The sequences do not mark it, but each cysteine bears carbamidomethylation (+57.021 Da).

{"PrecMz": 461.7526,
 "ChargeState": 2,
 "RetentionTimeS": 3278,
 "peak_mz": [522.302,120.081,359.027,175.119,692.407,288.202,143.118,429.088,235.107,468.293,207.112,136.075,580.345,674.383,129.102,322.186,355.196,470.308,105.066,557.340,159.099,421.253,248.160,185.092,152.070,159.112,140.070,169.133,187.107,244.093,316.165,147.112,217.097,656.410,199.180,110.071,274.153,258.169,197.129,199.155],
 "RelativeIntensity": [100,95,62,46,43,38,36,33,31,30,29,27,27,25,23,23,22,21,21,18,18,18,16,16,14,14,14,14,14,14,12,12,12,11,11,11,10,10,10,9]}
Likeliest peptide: ETGITVFR
Match confidence: secure, 99%
Modifications: none
Chemical formula: C41H67N11O13
Theoretical neutral mass: 921.4920 Da
Error: -1.4 ppm
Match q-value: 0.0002
Protein's organism: Marchantia polymorpha
Order not shown by the fragments: E1-T2, G3-I4
Peaks accounted for: y1 (175.12), y2 (322.19), y3 (421.25), y4 (522.30), y6 (692.41), imm(F) (120.08)

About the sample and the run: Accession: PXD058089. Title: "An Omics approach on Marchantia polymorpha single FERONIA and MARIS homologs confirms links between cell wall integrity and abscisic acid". This sample is of Marchantia polymorpha origin. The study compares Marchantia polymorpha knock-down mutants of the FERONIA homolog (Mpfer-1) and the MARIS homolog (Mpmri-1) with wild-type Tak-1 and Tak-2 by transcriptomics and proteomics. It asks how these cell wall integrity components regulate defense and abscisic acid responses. Sample details: run type: fraction series; material: thallus with rhizoids; pooled conditions: Tak-1, Tak-2, Mpfer-1, Mpmri-1; extract: strong cation exchange fractionation; fraction: SCX fraction 7. The proteins were cleaved with trypsin. MS instrument: Q Exactive Plus | fragmentation: HCD.